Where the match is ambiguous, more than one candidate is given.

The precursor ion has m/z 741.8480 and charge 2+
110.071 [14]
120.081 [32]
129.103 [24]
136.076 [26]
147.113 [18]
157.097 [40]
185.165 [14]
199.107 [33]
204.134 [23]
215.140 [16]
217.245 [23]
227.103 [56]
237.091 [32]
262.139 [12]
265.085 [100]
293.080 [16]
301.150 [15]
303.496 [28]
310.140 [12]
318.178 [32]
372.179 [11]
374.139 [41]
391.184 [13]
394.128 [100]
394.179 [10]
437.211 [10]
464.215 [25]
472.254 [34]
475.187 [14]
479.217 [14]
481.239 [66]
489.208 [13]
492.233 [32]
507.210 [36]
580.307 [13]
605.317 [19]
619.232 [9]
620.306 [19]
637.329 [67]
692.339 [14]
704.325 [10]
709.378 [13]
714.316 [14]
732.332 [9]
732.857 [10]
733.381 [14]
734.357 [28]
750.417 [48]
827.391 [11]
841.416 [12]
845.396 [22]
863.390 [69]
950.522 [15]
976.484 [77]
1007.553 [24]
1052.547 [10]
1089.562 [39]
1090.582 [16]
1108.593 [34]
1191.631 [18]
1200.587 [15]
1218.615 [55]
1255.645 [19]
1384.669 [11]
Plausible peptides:
1. TM(diox)ELIEELTEDK	very likely, 85%
2. another sequence or form	long shot, 15%
Calculated mass: 1481.6807 Da
Error: +0.5 ppm
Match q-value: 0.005
Protein match: Heat shock protein 83 (Hsp83, P02828)
Position in protein: 405-416
Species: Drosophila melanogaster
Peak annotations: 129.103 -> y1-H2O+, 147.113 -> y1+, 215.140 -> LT internal, 237.091 -> a2+, 262.139 -> y2+, 265.085 -> b2+, 293.080 -> M(diox)E internal, 372.179 -> IEE internal, 391.184 -> y3+, 394.128 -> b3+, 479.217 -> a4+, 489.208 -> b4-H2O+, 492.233 -> y4+, 507.210 -> b4+, 605.317 -> y5+, 620.306 -> b5+, 732.857 -> p-H2O++, 734.357 -> y6+, 845.396 -> y7-H2O+, 863.390 -> y7+, 976.484 -> y8+, 1089.562 -> y9+, 1200.587 -> y10-H2O+, 1218.615 -> y10+

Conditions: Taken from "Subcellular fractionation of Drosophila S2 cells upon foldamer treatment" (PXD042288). Sampled organism(s): Drosophila melanogaster. The study examines how synthetic foldamers that mimic double-stranded DNA affect the chromatin-bound proteome, with a focus on interference with the origin recognition complex. Drosophila cells were grown with 10 µM foldamer or without foldamer for 48 h, then separated into subcellular fractions for proteomic comparison. Experimental condition: material: cultured cells; medium: Schneider's Drosophila medium; time: 48 h. The protease used was trypsin. The instrument was Q Exactive HF, and the fragmentation method was HCD.